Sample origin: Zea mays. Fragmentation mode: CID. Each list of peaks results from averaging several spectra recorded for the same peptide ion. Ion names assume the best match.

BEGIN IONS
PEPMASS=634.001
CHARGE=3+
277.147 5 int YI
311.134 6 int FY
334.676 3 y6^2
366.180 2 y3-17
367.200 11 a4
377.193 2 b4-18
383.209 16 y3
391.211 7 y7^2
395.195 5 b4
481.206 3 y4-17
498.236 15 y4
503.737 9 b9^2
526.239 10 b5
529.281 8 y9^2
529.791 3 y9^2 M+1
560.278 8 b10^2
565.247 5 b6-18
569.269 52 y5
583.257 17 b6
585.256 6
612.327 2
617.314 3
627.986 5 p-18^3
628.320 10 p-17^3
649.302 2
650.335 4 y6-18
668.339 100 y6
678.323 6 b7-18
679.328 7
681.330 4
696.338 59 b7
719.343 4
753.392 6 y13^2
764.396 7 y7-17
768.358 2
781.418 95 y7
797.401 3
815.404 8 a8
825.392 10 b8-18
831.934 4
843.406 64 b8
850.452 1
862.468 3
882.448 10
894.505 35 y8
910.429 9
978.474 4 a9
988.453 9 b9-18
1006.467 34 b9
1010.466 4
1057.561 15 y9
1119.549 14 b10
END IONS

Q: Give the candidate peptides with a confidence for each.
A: {"HTGVMGLFYILVADHAR": "99%"}

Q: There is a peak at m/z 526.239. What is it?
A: You are looking at b5 at m/z 526.239, which corresponds to the first 5 residues (HTGVM), charge 1+.

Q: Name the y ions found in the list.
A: y3, y4, y5, y6, y7, y8, y9 and y13.

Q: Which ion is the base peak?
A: It is y6 at m/z 668.339: the last 6 residues (VADHAR), charge 1+.

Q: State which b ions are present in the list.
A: b4, b5, b6, b7, b8, b9 and b10.